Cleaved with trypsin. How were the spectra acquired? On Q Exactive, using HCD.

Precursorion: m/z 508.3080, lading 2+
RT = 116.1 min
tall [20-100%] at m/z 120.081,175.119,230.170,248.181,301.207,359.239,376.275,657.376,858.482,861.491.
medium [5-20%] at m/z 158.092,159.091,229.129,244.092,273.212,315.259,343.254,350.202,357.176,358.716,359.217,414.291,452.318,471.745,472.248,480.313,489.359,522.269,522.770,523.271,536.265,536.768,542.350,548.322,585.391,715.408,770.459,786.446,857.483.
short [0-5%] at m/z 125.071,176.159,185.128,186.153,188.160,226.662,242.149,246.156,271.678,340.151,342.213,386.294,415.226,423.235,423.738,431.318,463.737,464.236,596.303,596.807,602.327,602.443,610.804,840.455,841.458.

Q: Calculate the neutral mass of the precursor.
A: 1014.601 Da, where the mass equals 2 times (m/z − 1.00728).

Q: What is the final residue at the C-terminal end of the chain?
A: Arginine, written R.

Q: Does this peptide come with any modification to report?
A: Yes; a TMT 6/10/11-plex tag on the N-terminus.

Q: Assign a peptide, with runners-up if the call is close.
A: [TMT6plex]-ALQDLAR
Est. probability: 0.95

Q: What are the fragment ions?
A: y1-NH3 (158.092), y1 (175.119), int. LA (185.128), y2-NH3 (229.129), cleaved tag (230.170), int. LQ (242.149), int. QD (244.092), y2 (246.156), a1 (273.212), b1 (301.207), y3-NH3 (342.213), int. LQD (357.176), y3 (359.239), a2 (386.294), b2 (414.291), b3 (542.350), y5 (602.327), b4 (657.376), y6 (715.408), b5 (770.459)

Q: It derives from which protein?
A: Uncharacterized protein KIAA2013 (KIAA2013, Q8IYS2), residues 310 to 316.